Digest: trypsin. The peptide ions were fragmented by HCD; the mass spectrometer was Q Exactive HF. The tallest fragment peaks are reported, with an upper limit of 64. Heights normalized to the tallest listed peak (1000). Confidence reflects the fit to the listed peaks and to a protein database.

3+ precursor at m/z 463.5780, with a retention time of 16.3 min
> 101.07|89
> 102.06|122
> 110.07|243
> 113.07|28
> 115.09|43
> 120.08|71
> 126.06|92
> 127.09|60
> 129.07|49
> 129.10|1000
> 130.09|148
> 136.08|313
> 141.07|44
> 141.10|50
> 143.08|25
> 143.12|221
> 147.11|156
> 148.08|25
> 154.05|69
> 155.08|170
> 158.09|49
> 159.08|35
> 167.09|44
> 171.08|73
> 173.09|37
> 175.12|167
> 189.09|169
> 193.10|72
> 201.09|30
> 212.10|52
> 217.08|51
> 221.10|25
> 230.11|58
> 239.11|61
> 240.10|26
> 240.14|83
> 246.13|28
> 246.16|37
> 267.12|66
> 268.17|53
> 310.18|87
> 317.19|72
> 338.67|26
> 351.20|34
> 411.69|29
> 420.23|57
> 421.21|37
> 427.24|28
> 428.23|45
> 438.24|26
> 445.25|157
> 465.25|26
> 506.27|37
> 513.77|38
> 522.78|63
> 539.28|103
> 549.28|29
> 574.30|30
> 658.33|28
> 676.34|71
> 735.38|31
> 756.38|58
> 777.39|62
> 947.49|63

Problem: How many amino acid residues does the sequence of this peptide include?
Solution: Peptide length = 12 residues.

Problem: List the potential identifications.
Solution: SEKPGLTHTQYK, probability 99%

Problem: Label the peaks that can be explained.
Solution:
mz,ion
129.10,y1-H2O
136.08,Imm-Y
110.07,Imm-H
189.09,a2
147.11,y1
130.09,y1-NH3
102.06,Imm-E
539.28,y4
101.07,Imm-Q
310.18,y2
676.34,y5
522.78,y9++
947.49,y8
777.39,y6
420.23,y3-H2O
268.17,internal PGL
217.08,b2
513.77,y9-H2O++
506.27,internal PGLTH
421.21,y3-NH3
173.09,b3++
658.33,y5-H2O
465.25,y8-H2O++
438.24,y3
338.67,y5++

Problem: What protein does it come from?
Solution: Coiled-coil domain-containing protein (At1g16210, A0A654EL43), residues 198 to 209 (shared; other genes: 1).

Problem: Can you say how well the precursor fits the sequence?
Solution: The computed m/z is 463.5771; the error is therefore +1.9 ppm.